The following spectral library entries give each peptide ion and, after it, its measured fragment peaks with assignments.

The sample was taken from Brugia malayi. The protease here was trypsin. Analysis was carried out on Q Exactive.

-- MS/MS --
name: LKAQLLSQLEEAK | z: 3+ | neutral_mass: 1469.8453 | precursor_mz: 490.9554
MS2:
    100.738, 47
    101.071, 167 [imm. Q]
    102.055, 170 [imm. E]
    102.706, 57
    104.053, 59
    105.066, 137
    110.071, 364
    112.087, 69
    119.049, 74
    120.080, 195
    129.102, 999 [y1-H2O]
    130.064, 79
    130.085, 203 [y1-NH3]
    131.872, 57
    136.075, 362
    137.275, 53
    144.613, 50
    147.112, 311 [y1]
    158.091, 68
    159.090, 94
    175.118, 101
    183.075, 69 [int EA-H2O]
    189.893, 61
    197.127, 141
    197.164, 116
    199.179, 95
    200.102, 272 [int AQ]
    201.086, 52 [int EA]
    201.122, 146 [y2-NH3]
    215.138, 143 [int LE-CO]
    216.096, 272 [int SQ]
    218.149, 335 [y2]
    223.154, 79
    228.134, 64
    242.185, 143 [b2]
    243.132, 116 [int LE]
    251.149, 104
    259.090, 76 [int EE]
    266.149, 62
    266.957, 125
    268.127, 70
    268.789, 56
    285.654, 54
    293.220, 102
    311.169, 71
    313.184, 161 [int AQL]
    314.204, 51 [int LLS]
    320.229, 111
    322.152, 75
    329.180, 246 [y3-H2O]
    330.127, 53 [int EEA]
    341.216, 66
    347.189, 117 [y3]
    372.173, 110 [int LEE]
    394.191, 74 [y7-NH3++]
    396.258, 76
    402.706, 108 [y7++]
    424.252, 146 [b4-NH3]
    441.279, 174 [b4]
    441.768, 54 [b8++]
    446.921, 66
    458.222, 160 [y4-H2O]
    469.272, 173
    476.233, 346 [y4]
    484.948, 92 [precursor-H2O+++]
    526.366, 75 [a5]
    537.333, 56 [b5-NH3]
    554.362, 431 [b5]
    561.301, 93
    564.201, 63
    589.316, 549 [y5]
    600.761, 54
    621.779, 65
    638.804, 80
    641.389, 71
    654.340, 118
    667.445, 153 [b6]
    699.356, 76 [y6-H2O]
    700.345, 204 [y6-NH3]
    711.679, 59
    717.371, 154 [y6]
    729.455, 62
    774.349, 55
    786.394, 65 [y7-H2O]
    804.406, 550 [y7]
    882.531, 59 [b8]
    917.491, 65 [y8]
Posterior probability: 99%